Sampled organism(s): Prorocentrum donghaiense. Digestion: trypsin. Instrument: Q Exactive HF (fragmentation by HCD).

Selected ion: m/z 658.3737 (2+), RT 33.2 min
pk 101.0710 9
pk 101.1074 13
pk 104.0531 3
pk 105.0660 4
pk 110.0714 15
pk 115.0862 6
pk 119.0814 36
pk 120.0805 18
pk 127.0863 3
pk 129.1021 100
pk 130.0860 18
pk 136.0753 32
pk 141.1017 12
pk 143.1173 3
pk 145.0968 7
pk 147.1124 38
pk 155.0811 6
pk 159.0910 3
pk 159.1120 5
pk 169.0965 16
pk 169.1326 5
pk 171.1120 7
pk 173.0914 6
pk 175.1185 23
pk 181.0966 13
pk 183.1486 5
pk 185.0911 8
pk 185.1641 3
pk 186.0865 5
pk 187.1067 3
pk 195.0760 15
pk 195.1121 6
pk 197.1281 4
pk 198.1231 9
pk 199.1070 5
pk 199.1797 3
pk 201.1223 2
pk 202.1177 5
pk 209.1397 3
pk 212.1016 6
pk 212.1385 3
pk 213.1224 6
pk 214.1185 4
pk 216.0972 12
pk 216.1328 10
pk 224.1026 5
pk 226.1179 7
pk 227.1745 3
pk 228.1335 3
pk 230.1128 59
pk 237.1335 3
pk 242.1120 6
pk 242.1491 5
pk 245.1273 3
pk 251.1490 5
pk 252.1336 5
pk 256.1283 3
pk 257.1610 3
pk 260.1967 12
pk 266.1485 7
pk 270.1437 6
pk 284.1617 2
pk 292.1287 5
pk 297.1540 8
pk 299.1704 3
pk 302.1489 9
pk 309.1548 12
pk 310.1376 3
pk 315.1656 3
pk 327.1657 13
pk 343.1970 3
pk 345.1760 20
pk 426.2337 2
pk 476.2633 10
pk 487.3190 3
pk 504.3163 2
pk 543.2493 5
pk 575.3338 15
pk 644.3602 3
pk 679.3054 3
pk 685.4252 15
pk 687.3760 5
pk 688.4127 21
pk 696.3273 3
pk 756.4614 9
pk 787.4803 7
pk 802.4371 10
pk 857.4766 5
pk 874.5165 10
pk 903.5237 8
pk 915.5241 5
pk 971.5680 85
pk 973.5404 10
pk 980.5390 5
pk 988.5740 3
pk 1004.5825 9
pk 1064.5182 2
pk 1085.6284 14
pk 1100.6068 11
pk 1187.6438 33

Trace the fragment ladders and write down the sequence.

The uncharged mass of the precursor at m/z 658.3737 (2+) is 1314.733 Da.

y ions in order from the C-terminus, measured from water plus a proton (19.018):
y1 175.1185: +156.1007 = R
y ion 476.2633: +301.1448 = a gap (residues unknown)
y ion 575.3338: +99.0705 = V
y ion 688.4127: +113.0789 = L/I
y ion 787.4803: +99.0676 = V
y ion 874.5165: +87.0362 = S
y ion 971.5680: +97.0515 = P
y ion 1100.6068: +129.0388 = E
y ion 1187.6438: +87.0370 = S
The gap from the last y ion to the whole peptide (MH+) is 128.10, which corresponds to K

Start at 1.007 (a proton) and follow the b series from the N-terminus:
b2 216.1328: +215.1255 = possibly K + S (order not shown)
b3 345.1760: +129.0432 = E

So far the sequence reads KSEPSVLV<gap 301.1448>R, with masses in place of the unread parts. Mass does not tell L from I, so L stands for either.

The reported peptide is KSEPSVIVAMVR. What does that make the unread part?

- AMV: calculated 301.146, observed 301.1448
Calculated mass 1314.733 Da; observed 1314.733 Da.

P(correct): 99%
Fragment matches:
971.5680 → y9
1187.6438 → y11
175.1185 → y1
688.4127 → y6
345.1760 → b3
575.3338 → y5
327.1657 → b3-H2O
101.1074 → a1
1100.6068 → y10
476.2633 → y4
874.5165 → y8
216.1328 → b2
198.1231 → b2-H2O
266.1485 → internal PSV-H2O
787.4803 → y7
199.1070 → b2-NH3
104.0531 → immonium M
257.1610 → y2-NH3
284.1617 → internal PSV